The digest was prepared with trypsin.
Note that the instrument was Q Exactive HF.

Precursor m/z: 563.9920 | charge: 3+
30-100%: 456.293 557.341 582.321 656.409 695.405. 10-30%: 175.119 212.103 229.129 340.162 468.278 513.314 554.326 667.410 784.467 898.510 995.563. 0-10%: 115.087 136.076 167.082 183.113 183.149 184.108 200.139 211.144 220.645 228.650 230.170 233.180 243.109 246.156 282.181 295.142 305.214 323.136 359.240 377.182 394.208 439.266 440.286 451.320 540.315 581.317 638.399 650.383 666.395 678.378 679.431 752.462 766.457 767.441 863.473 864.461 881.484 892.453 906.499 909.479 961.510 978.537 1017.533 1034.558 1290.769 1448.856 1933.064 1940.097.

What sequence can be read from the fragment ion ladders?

With a charge of 3+, the precursor at m/z 563.9920 amounts to 1688.954 Da as a neutral molecule.

From a start of water plus a proton (19.018), the y ions read from the C-terminal end:
y1 175.119: +156.101 = R
y2 246.156: +71.037 = A
y3 359.240: +113.084 = L/I
y4 456.293: +97.053 = P
y5 557.341: +101.048 = T
y6 656.409: +99.068 = V
y7 784.467: +128.058 = Q
y8 898.510: +114.043 = N
y9 995.563: +97.053 = P
From the last y ion to the whole peptide (MH+): 694.40 = an unassigned stretch

From the N-terminus, the b series, with one proton (1.007) as its origin:
b1 468.278: +467.271 = Y with the terminal +304.21
b2 582.321: +114.043 = N
b3 695.405: +113.084 = L/I
b5 906.499: +211.094 = a gap that may be N + P (this step gives no order)
b6 1034.558: +128.059 = Q

Matched to (+304.21)-YNLPNQVTPLAR, 1688.953 Da calc. The masses do not tell L from I, so that choice is not read from the ladders.

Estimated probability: 0.99
What each peak is:
m/z 582.321: b2
m/z 695.405: b3
m/z 557.341: y5
m/z 656.409: y6
m/z 456.293: y4
m/z 667.410: a3
m/z 468.278: b1
m/z 898.510: y8
m/z 995.563: y9
m/z 784.467: y7
m/z 212.103: internal PN
m/z 340.162: internal PNQ
m/z 175.119: y1
m/z 229.129: y2-NH3
m/z 554.326: a2
m/z 881.484: y8-NH3
m/z 767.441: y7-NH3
m/z 978.537: y9-NH3
m/z 906.499: b5
m/z 439.266: y4-NH3
m/z 1034.558: b6
m/z 305.214: whole tag
m/z 440.286: a1
m/z 228.650: y4++
m/z 184.108: internal PN-CO
m/z 183.149: internal LP-CO
m/z 766.457: y7-H2O
m/z 211.144: internal LP
m/z 243.109: internal NQ
m/z 246.156: y2
m/z 540.315: y5-NH3
m/z 359.240: y3
m/z 1017.533: b6-NH3
m/z 638.399: y6-H2O
m/z 136.076: Imm-Y
m/z 282.181: internal PLA
m/z 678.378: b3-NH3